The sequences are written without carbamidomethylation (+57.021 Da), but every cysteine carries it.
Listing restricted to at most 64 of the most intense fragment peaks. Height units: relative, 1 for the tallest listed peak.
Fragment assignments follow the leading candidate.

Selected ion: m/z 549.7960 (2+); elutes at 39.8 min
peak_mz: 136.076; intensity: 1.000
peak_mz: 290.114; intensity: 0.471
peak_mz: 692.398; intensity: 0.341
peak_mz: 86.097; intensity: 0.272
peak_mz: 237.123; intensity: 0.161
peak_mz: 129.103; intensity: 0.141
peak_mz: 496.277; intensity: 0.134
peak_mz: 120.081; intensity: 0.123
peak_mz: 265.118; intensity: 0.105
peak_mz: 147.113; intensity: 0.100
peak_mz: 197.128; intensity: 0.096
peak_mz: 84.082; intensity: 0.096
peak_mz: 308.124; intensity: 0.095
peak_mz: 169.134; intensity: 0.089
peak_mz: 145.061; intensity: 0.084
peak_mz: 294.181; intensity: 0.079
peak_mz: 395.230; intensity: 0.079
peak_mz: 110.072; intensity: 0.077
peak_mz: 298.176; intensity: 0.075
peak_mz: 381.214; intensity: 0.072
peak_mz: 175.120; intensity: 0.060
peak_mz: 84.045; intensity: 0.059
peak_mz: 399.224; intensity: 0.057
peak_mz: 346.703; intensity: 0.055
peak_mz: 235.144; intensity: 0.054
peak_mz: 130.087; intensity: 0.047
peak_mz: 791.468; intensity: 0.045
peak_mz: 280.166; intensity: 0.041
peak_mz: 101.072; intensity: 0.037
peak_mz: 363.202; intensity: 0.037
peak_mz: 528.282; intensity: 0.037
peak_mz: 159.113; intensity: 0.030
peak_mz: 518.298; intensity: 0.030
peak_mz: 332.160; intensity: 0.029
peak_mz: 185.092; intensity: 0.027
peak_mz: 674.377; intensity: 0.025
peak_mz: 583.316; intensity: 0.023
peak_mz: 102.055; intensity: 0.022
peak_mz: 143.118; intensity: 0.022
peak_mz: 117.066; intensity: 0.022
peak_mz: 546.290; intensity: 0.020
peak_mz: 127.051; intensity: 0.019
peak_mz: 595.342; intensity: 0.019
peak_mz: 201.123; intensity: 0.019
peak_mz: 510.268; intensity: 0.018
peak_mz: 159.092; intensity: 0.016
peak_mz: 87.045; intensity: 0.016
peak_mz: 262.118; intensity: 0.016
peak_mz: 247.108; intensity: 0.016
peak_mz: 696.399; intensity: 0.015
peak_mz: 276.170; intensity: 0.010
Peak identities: 84.082 -> imm(K-NH3), 117.066 -> a1, 120.081 -> imm(F), 129.103 -> y1-H2O, 130.087 -> y1-NH3, 136.076 -> imm(Y), 145.061 -> b1, 147.113 -> y1, 169.134 -> int(VP-CO), 197.128 -> int(VP), 201.123 -> int(VT), 276.170 -> y2-H2O, 290.114 -> b2-H2O, 294.181 -> y2, 298.176 -> y5++, 308.124 -> b2, 346.703 -> y6++, 395.230 -> y3, 399.224 -> int(PVTT), 496.277 -> y4, 546.290 -> int(PVTTF), 595.342 -> y5, 692.398 -> y6, 791.468 -> y7
Assignment: (carb)-TYVPVTTFK
Confidence: 0.99
Mods: carbamylation on the N-terminus
Formula: C52H79N11O15
Source protein: Large ribosomal subunit protein eL31 (RPL31, P62899)
Position in protein: 107-115
Observed mass: 1097.577 Da

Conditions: Organism(s): Homo sapiens. Experimental condition: material: lung tissue; clinical group: lung squamous cell carcinoma tumor; method: label-free LC-MS/MS, Q Exactive, basic reversed-phase fractionation; fraction: bRPLC fraction 06. The technique used to fragment the peptides was HCD.